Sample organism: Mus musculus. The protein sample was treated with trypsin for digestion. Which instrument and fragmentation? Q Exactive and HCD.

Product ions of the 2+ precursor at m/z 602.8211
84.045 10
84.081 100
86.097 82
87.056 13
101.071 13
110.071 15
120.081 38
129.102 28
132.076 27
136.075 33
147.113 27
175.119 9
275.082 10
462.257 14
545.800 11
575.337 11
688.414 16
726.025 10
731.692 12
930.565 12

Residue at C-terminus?
Lysine [K].

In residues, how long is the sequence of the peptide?
Peptide length = 9 residues.

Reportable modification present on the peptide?
Yes; carbamidomethylation on C2 and a diglycine remnant of ubiquitin on K3.

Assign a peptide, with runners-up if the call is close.
1) NC[Carbamidomethyl]K[GG]LLDSLK (confident, 99%)

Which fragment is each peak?
84.081: immonium K-NH3
86.097: immonium L/I
87.056: a1
129.102: y1-H2O
147.113: y1
275.082: b2
462.257: y4
545.800: y8++
575.337: y5
688.414: y6
930.565: y7

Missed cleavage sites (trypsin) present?
None were missed.

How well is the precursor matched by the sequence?
Taking 602.8214 as the calculated m/z, the error equals -0.4 ppm.

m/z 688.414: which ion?
The ion y6 accounts for m/z 688.414: the last 6 residues (LLDSLK), charge 1+.

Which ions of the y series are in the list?
y1, y4, y5, y6, y7 and y8.